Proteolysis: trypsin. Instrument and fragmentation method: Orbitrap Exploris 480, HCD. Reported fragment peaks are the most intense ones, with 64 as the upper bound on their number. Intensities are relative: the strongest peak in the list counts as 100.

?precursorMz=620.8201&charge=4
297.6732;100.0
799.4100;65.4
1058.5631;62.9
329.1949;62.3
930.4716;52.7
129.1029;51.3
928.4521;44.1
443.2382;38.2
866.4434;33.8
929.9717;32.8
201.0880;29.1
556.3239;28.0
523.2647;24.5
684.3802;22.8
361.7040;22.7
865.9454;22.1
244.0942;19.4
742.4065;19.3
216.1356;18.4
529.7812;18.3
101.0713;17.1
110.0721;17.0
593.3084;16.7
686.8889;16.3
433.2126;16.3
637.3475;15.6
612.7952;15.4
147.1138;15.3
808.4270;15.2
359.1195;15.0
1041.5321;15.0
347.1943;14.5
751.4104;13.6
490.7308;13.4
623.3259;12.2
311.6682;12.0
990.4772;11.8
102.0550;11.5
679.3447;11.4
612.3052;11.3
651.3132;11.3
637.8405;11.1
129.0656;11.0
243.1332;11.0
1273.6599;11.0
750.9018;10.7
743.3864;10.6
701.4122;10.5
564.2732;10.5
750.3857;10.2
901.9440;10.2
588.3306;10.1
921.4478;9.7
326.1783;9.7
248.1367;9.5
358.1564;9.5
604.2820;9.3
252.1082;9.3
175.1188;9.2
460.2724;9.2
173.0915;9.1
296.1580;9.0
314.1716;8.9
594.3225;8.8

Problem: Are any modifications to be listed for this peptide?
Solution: No modification to report.

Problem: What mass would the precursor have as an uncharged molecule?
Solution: Multiplying (m/z − 1.00728) by 4 gives a neutral mass of 2479.251 Da.

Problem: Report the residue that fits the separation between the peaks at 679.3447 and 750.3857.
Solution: Observed 71.0410, residue mass 71.0371, matched to alanine (A).

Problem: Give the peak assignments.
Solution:
ion	m/z
Imm-Q	101.07
Imm-E	102.06
Imm-H	110.07
y1-H2O+	129.10
y1+	147.11
internal GAD	244.09
b6++	311.67
y3+	347.19
internal DDQ	359.12
b9++	433.21
y4+	460.27
b10++	490.73
b5+	523.26
y9++	529.78
y5+	588.33
b12++	604.28
y11++	637.35
b7+	679.34
y6-NH3+	684.38
y12++	686.89
y6+	701.41
y13-NH3++	742.41
b8+	750.39
y13++	750.90
y13++ M+1	751.41
y14-H2O++	799.41
y14++	808.43
y15++	865.95
y15++ M+1	866.44
y17-NH3++	921.45
y17++	929.97
y17++ M+1	930.47
y9-NH3+	1041.53
y9+	1058.56
y11+	1273.66

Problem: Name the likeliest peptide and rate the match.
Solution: HKGEAVGADDQVSKPEMLQLAEK
Estimated probability: 99%
Further peaks fit a co-eluting peptide: EALEDQLNPGR/2 at m/z 621.31, with y1+ 175.12, b2+ 201.09, b3+ 314.17, y3+ 329.19, y4+ 443.24, y5+ 556.32, y8+ 928.45